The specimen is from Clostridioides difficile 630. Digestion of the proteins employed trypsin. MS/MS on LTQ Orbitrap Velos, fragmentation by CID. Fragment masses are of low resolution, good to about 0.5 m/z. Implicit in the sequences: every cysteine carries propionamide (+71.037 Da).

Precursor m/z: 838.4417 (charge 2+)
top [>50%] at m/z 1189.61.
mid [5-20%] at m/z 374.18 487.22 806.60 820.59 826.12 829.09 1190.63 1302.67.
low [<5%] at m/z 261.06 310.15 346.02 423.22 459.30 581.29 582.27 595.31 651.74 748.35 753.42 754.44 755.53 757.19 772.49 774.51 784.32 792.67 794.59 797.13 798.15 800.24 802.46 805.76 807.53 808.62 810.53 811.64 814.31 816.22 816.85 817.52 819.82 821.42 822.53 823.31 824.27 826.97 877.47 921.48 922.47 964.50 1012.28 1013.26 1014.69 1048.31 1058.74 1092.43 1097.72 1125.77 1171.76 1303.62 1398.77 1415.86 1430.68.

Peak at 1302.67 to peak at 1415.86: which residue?
The match is leucine or isoleucine (L/I): gap 113.19, residue mass 113.08.

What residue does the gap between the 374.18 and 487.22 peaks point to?
Here the gap is 113.04, a match for leucine or isoleucine (L/I) with its residue mass of 113.08.

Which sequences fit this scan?
M[Oxidation]LLIPTNEELM[Oxidation]IAR
How sure: very high, 99%
Not ruled out: none

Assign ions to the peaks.
261.06 b2
374.18 b3
459.30 a4
487.22 b4
595.31 y10 2+
748.35 y6
1189.61 y10
1190.63 y10 isotope
1302.67 y11
1303.62 y11 isotope
1415.86 y12
1430.68 b12

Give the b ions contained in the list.
b2, b3, b4 and b12.

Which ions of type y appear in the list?
y6, y10, y11 and y12.

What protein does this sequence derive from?
Acetate kinase (ackA, Q18B36), residues 378 to 391.

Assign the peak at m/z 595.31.
The ion y10 2+ accounts for m/z 595.31: the last 10 residues (PTNEELMIAR), charge 2+.